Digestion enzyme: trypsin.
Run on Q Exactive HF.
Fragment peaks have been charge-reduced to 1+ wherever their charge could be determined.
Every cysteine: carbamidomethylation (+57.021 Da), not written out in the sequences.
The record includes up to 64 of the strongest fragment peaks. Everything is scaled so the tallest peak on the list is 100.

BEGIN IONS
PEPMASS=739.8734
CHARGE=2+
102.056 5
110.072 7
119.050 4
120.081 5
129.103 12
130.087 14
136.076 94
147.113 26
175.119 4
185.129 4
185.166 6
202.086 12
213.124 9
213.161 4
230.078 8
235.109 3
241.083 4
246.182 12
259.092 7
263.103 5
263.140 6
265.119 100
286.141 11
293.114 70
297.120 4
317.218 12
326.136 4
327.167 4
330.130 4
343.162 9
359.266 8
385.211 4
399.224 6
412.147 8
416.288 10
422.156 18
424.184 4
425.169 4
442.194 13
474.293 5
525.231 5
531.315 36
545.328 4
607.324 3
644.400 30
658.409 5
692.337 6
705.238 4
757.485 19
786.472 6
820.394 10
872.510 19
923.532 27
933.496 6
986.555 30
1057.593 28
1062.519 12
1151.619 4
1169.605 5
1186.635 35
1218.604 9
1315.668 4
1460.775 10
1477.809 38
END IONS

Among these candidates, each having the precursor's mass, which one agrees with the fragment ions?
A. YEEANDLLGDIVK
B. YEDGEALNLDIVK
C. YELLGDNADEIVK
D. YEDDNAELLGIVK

A fits best.

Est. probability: 99%
Assignments:
| m/z | ion |
|---|---|
| 147.11 | y1 |
| 246.18 | y2 |
| 359.27 | y3 |
| 474.29 | y4 |
| 531.32 | y5 |
| 644.40 | y6 |
| 757.49 | y7 |
| 872.51 | y8 |
| 986.56 | y9 |
| 1057.59 | y10 |
| 1186.64 | y11 |
| 1315.67 | y12 |
| 293.11 | b2 |
| 422.16 | b3 |
| 129.10 | y1-18 |
| 130.09 | y1-17 |
| 1169.61 | y11-17 |
| 705.24 | b6-17 |
| 265.12 | a2 |
| 185.17 | IV-28 internal |
| 213.16 | IV internal |
| 230.08 | ND internal |
| 241.08 | EE-18 internal |
| 259.09 | EE internal |
| 286.14 | LGD internal |
| 330.13 | EEA internal |
| 343.16 | NDL internal |
| 385.21 | GDIV internal |
| 399.22 | DLLG internal |
| 102.06 | immonium E |
| 136.08 | immonium Y |